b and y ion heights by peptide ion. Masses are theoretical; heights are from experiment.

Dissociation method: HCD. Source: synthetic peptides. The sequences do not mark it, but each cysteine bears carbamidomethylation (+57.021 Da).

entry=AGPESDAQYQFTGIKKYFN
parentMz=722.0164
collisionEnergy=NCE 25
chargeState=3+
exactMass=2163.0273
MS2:
MZ=129.0659 h=91 ion=b2+ / MZ=133.0608 h=91 ion=y1+ / MZ=226.1186 h=91 ion=b3+ / MZ=355.1612 h=182 ion=b4+ / MZ=442.1932 h=91 ion=b5+ / MZ=485.7715 h=45 ion=y8++ / MZ=557.2202 h=45 ion=b6+ / MZ=559.3057 h=45 ion=y9++
MZ=623.3350 h=45 ion=y10++ / MZ=628.2573 h=91 ion=b7+ / MZ=699.3824 h=45 ion=y5+ / MZ=704.8666 h=227 ion=y11++ / MZ=768.8959 h=136 ion=y12++ / MZ=804.4145 h=318 ion=y13++ / MZ=861.9279 h=454 ion=y14++ / MZ=869.4880 h=45 ion=y7+
MZ=905.4440 h=999 ion=y15++ / MZ=969.9653 h=318 ion=y16++ / MZ=1018.4916 h=136 ion=y17++ / MZ=1117.6040 h=45 ion=y9+

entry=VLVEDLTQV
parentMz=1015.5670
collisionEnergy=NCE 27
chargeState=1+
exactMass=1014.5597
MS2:
MZ=213.1598 h=300 ion=b2+ / MZ=246.1448 h=230 ion=y2+ / MZ=312.2282 h=230 ion=b3+ / MZ=347.1925 h=210 ion=y3+ / MZ=441.2708 h=310 ion=b4+ / MZ=460.2766 h=90 ion=y4+ / MZ=556.2977 h=929 ion=b5+ / MZ=575.3035 h=130 ion=y5+
MZ=669.3818 h=999 ion=b6+ / MZ=704.3461 h=190 ion=y6+ / MZ=770.4294 h=699 ion=b7+ / MZ=803.4146 h=100 ion=y7+ / MZ=898.4880 h=579 ion=b8+

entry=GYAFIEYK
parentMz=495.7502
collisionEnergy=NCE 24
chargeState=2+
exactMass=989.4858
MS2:
MZ=147.1128 h=20 ion=y1+ / MZ=221.0921 h=450 ion=b2+ / MZ=292.1292 h=180 ion=b3+ / MZ=310.1761 h=140 ion=y2+ / MZ=350.1892 h=10 ion=y5++ / MZ=385.7078 h=30 ion=y6++ / MZ=439.2187 h=70 ion=y3+ / MZ=467.2395 h=30 ion=y7++
MZ=552.3028 h=210 ion=y4+ / MZ=699.3712 h=420 ion=y5+ / MZ=770.4083 h=999 ion=y6+

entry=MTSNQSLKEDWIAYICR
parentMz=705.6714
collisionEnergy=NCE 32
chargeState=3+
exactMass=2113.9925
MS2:
MZ=175.1190 h=80 ion=y1+ / MZ=233.0954 h=140 ion=b2+ / MZ=306.1521 h=20 ion=y4++ / MZ=335.1496 h=90 ion=y2+ / MZ=434.1704 h=20 ion=b4+ / MZ=448.2337 h=170 ion=y3+ / MZ=562.2289 h=30 ion=b5+ / MZ=567.7584 h=20 ion=b10++
MZ=611.2970 h=420 ion=y4+ / MZ=613.2872 h=20 ion=y9++ / MZ=660.7981 h=30 ion=b11++ / MZ=677.3347 h=40 ion=y10++ / MZ=682.3341 h=999 ion=y5+ / MZ=717.3401 h=20 ion=b12++ / MZ=733.8766 h=20 ion=y11++ / MZ=762.3451 h=20 ion=b7+
MZ=777.3927 h=40 ion=y12++ / MZ=795.4182 h=240 ion=y6+ / MZ=841.4219 h=20 ion=y13++ / MZ=890.4400 h=20 ion=b8+ / MZ=898.4434 h=30 ion=y14++ / MZ=941.9595 h=150 ion=y15++ / MZ=981.4975 h=100 ion=y7+ / MZ=992.4833 h=100 ion=y16++
MZ=1019.4826 h=20 ion=b9+ / MZ=1096.5244 h=70 ion=y8+ / MZ=1134.5095 h=90 ion=b10+ / MZ=1225.5670 h=100 ion=y9+ / MZ=1320.5889 h=30 ion=b11+ / MZ=1353.6620 h=60 ion=y10+ / MZ=1466.7461 h=20 ion=y11+ / MZ=1553.7781 h=20 ion=y12+

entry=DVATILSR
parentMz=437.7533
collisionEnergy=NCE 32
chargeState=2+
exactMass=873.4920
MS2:
MZ=175.1190 h=351 ion=y1+ / MZ=215.1026 h=364 ion=b2+ / MZ=262.1510 h=108 ion=y2+ / MZ=286.1397 h=54 ion=b3+ / MZ=375.2350 h=230 ion=y3+ / MZ=488.3191 h=189 ion=y4+ / MZ=589.3668 h=419 ion=y5+ / MZ=613.3555 h=122 ion=b6+
MZ=660.4039 h=999 ion=y6+

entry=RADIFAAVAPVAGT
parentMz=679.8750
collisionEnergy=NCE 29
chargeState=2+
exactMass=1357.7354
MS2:
MZ=120.0655 h=40 ion=y1+ / MZ=177.0870 h=40 ion=y2+ / MZ=248.1241 h=40 ion=y3+ / MZ=343.1725 h=30 ion=b3+ / MZ=373.2032 h=130 ion=b7++ / MZ=422.7374 h=340 ion=b8++ / MZ=444.2453 h=490 ion=y5+ / MZ=456.2565 h=20 ion=b4+
MZ=458.2560 h=430 ion=b9++ / MZ=506.7823 h=150 ion=b10++ / MZ=515.2824 h=190 ion=y6+ / MZ=556.3166 h=40 ion=b11++ / MZ=591.8351 h=20 ion=b12++ / MZ=603.3250 h=30 ion=b5+ / MZ=674.3621 h=70 ion=b6+ / MZ=745.3992 h=230 ion=b7+
MZ=844.4676 h=400 ion=b8+ / MZ=915.5047 h=999 ion=b9+ / MZ=1111.6259 h=180 ion=b11+ / MZ=1182.6630 h=70 ion=b12+